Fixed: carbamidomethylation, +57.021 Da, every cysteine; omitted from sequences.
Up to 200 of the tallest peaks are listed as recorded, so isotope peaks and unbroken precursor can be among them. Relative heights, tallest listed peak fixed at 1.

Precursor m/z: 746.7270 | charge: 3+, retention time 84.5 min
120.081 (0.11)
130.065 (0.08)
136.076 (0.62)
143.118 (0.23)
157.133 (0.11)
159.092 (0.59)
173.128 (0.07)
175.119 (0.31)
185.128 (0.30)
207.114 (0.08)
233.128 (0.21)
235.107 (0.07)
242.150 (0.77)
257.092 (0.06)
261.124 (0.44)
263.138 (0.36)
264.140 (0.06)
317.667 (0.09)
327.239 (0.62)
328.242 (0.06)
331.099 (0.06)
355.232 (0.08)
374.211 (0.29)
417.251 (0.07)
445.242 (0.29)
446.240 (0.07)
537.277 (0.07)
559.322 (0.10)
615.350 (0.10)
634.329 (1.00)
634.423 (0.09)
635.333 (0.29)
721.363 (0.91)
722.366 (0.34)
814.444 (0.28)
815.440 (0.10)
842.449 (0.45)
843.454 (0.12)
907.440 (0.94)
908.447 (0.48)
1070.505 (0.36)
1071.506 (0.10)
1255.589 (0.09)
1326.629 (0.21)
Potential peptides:
  LAGIPYIAIANAYWSPYAQR - 0.99
Modifications: none
Calculated mass: 2237.1633 Da
Error: -1.9 ppm
Matched intensity: 81%
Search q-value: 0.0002
Observed mass: 2237.159 Da
Residues the ladder does not order: L1-A2, P5-Y6, I7-I9, N11-A12, A18-Q19
Peak labels: 175.119 is y1, 374.211 is y3, 537.277 is y4, 634.329 is y5, 317.667 is y5++, 721.363 is y6, 907.440 is y7, 1070.505 is y8, 1255.589 is y10, 1326.629 is y11, 185.128 is b2, 242.150 is b3, 355.232 is b4, 615.350 is b6, 157.133 is a2, 327.239 is a4, 207.114 is internal AY-CO, 233.128 is internal PY-CO, 235.107 is internal AY, 261.124 is internal PY, 445.242 is internal PYIA, 136.076 is immonium Y, 159.092 is immonium W, 328.242 is a4 iso1, 446.240 is internal PYIA iso1, 635.333 is y5 iso1, 722.366 is y6 iso1, 908.447 is y7 iso1, 1071.506 is y8 iso1

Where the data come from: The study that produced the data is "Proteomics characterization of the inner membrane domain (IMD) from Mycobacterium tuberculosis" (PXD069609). The sample derives from Mycobacterium tuberculosis TBR27. Recorded for this sample: material: inner membrane domain fraction; medium: Middlebrook 7H9 with OADC. Enzymatic digestion was performed using trypsin. Instrument of acquisition: Q Exactive.